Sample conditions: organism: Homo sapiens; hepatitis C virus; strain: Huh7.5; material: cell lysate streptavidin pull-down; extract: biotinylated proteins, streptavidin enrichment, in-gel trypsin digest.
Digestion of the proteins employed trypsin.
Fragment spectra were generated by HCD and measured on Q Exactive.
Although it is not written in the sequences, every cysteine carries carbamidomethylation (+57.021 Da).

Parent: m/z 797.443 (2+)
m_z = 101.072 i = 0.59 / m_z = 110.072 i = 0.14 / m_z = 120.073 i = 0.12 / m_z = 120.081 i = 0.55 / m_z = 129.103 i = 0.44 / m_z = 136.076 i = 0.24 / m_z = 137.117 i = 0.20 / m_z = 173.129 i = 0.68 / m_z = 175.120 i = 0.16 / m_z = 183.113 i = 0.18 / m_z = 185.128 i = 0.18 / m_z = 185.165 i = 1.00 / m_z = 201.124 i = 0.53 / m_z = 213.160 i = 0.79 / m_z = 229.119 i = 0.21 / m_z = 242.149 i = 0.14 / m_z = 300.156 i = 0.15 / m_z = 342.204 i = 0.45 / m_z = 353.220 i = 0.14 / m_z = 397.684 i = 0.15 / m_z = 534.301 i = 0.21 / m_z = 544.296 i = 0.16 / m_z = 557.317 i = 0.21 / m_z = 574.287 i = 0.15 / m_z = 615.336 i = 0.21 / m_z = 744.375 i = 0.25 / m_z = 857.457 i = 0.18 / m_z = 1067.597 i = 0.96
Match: IVEANPLLEAFGNAK[Label:13C(6)15N(2)]
Certainty: 0.99
PTMs: a heavy SILAC label on K15 | Monoisotopic mass: 1592.8654 Da | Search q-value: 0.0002 | From protein: Unconventional myosin-VI (MYO6, Q9UM54) | Observed mass: 1592.871 Da | Order not fixed by the main ion series: I1-V2, A4-N5, P6-L7, F11-K15
Marked peaks:
m_z = 101.072 i = 0.59 ion = ? / m_z = 110.072 i = 0.14 ion = ? / m_z = 120.073 i = 0.12 ion = ? / m_z = 120.081 i = 0.55 ion = imm(F) / m_z = 129.103 i = 0.44 ion = ? / m_z = 136.076 i = 0.24 ion = ? / m_z = 137.117 i = 0.20 ion = y(1)-H2O+ / m_z = 173.129 i = 0.68 ion = ? / m_z = 175.120 i = 0.16 ion = ? / m_z = 183.113 i = 0.18 ion = ? / m_z = 185.128 i = 0.18 ion = ? / m_z = 185.165 i = 1.00 ion = a(2)+ / m_z = 201.124 i = 0.53 ion = internal VE-CO / m_z = 213.160 i = 0.79 ion = b(2)+ / m_z = 229.119 i = 0.21 ion = internal VE / m_z = 242.149 i = 0.14 ion = ? / m_z = 300.156 i = 0.15 ion = internal VEA / m_z = 342.204 i = 0.45 ion = b(3)+ / m_z = 353.220 i = 0.14 ion = ? / m_z = 397.684 i = 0.15 ion = ? / m_z = 534.301 i = 0.21 ion = y(10)++ / m_z = 544.296 i = 0.16 ion = y(5)+ / m_z = 557.317 i = 0.21 ion = ? / m_z = 574.287 i = 0.15 ion = ? / m_z = 615.336 i = 0.21 ion = y(6)+ / m_z = 744.375 i = 0.25 ion = y(7)+ / m_z = 857.457 i = 0.18 ion = y(8)+ / m_z = 1067.597 i = 0.96 ion = y(10)+